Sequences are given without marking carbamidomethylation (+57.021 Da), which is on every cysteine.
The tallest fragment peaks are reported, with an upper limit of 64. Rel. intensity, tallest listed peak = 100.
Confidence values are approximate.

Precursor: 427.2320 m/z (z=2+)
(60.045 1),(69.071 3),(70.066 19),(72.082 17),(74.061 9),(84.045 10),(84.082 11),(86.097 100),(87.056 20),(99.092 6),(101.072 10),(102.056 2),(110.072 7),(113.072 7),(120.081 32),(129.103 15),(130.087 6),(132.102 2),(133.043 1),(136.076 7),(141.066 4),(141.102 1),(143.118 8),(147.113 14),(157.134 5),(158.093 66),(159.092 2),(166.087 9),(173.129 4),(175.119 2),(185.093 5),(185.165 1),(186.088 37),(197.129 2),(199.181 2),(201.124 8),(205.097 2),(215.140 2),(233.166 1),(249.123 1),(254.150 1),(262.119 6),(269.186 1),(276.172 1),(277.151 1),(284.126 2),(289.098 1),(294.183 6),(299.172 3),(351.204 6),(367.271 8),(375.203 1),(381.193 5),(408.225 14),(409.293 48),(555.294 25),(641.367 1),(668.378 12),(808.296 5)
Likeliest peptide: GQINFFK - fair, 80%; other - speculative, 20%
Measured neutral mass: 852.449 Da
Matched peaks:
(60.045 1) "?",(69.071 3) "?",(70.066 19) "?",(72.082 17) "?",(74.061 9) "?",(84.045 10) "immonium Q-NH3",(84.082 11) "immonium K-NH3",(86.097 100) "immonium L/I",(87.056 20) "immonium N",(99.092 6) "?",(101.072 10) "immonium Q",(102.056 2) "?",(110.072 7) "?",(113.072 7) "?",(120.081 32) "immonium F",(129.103 15) "y1-H2O",(130.087 6) "y1-NH3",(132.102 2) "?",(133.043 1) "?",(136.076 7) "?",(141.066 4) "?",(141.102 1) "?",(143.118 8) "?",(147.113 14) "y1",(157.134 5) "?",(158.093 66) "a2",(159.092 2) "?",(166.087 9) "?",(173.129 4) "?",(175.119 2) "?",(185.093 5) "?",(185.165 1) "?",(186.088 37) "b2",(197.129 2) "?",(199.181 2) "?",(201.124 8) "?",(205.097 2) "?",(215.140 2) "?",(233.166 1) "?",(249.123 1) "?",(254.150 1) "?",(262.119 6) "int(NF)",(269.186 1) "?",(276.172 1) "y2-H2O",(277.151 1) "?",(284.126 2) "?",(289.098 1) "?",(294.183 6) "y2",(299.172 3) "b3",(351.204 6) "?",(367.271 8) "?",(375.203 1) "int(INF)",(381.193 5) "?",(408.225 14) "?",(409.293 48) "?",(555.294 25) "y4",(641.367 1) "?",(668.378 12) "y5",(808.296 5) "?"

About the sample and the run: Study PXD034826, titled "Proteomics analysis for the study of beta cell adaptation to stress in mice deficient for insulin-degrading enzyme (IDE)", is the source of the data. Sampled organism(s): Mus musculus. Recorded for this sample: strain: NOD; material: pancreatic islets. Proteins were cut into peptides with trypsin. Mass spectrometer used: timsTOF. Fragment m/z values are singly charged equivalents where a charge could be assigned, and as recorded otherwise.